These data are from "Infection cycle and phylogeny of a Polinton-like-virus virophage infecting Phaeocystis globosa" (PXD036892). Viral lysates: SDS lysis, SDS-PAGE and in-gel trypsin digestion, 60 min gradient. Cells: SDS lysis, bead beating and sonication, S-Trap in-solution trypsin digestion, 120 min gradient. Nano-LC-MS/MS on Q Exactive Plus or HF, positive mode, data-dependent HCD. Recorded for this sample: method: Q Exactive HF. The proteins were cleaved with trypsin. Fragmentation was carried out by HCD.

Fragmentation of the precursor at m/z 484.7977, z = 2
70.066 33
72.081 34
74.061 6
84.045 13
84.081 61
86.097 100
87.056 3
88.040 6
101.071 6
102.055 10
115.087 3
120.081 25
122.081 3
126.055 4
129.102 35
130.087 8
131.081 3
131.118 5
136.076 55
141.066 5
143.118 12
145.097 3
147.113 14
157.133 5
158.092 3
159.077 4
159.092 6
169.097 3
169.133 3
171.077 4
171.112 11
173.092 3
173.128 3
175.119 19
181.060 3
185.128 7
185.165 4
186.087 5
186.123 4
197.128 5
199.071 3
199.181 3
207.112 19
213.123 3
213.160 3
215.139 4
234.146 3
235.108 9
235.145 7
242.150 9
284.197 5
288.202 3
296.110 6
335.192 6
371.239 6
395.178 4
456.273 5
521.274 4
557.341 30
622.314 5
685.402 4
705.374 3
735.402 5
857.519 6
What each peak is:
- imm. P, 70.066
- imm. T, 74.061
- imm. Q-NH3, 84.045
- imm. L/I, 86.097
- imm. Q, 101.071
- a2, 143.118
- y1-NH3, 158.092
- b2, 171.112
- y1, 175.119
- b3, 284.197
- y2, 288.202
- y3-H2O, 371.239
- y5, 557.341
- y6, 685.402
Leading candidate: GLLQPATLR (prob. 95%)
Chemical formula: C43H77N13O12; Mass error: -0.6 ppm; Share of listed intensity explained: 36%; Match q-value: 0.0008; Neutral mass: 967.581 Da; Residues whose order the peaks leave open: G1-L2, P5-T7